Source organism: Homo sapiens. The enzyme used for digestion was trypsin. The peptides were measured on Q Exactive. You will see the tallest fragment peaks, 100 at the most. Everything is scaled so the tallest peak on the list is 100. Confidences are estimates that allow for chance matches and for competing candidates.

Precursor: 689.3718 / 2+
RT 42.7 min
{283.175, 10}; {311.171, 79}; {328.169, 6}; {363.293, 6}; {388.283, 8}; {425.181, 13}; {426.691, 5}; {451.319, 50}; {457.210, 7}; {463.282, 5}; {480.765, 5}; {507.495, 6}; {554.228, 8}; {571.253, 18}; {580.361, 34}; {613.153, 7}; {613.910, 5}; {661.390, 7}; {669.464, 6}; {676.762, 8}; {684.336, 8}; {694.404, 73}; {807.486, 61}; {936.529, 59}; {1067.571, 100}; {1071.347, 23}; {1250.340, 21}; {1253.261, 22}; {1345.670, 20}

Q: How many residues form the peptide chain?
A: Peptide length = 9 residues.

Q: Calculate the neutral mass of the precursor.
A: Evaluating 2 × (m/z − 1.00728) gives 1376.729 Da.

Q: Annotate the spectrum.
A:
| m/z | ion |
|---|---|
| 283.175 | a3 |
| 311.171 | b3 |
| 328.169 | int. PVM |
| 425.181 | b4-NH3 |
| 451.319 | y1 |
| 457.210 | int. PVME |
| 554.228 | b5-NH3 |
| 571.253 | b5 |
| 580.361 | y2 |
| 684.336 | b6 |
| 694.404 | y3 |
| 807.486 | y4 |
| 936.529 | y5 |
| 1067.571 | y6 |

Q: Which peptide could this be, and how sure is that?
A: {"NPVMELNEK[TMTpro]": "99%"}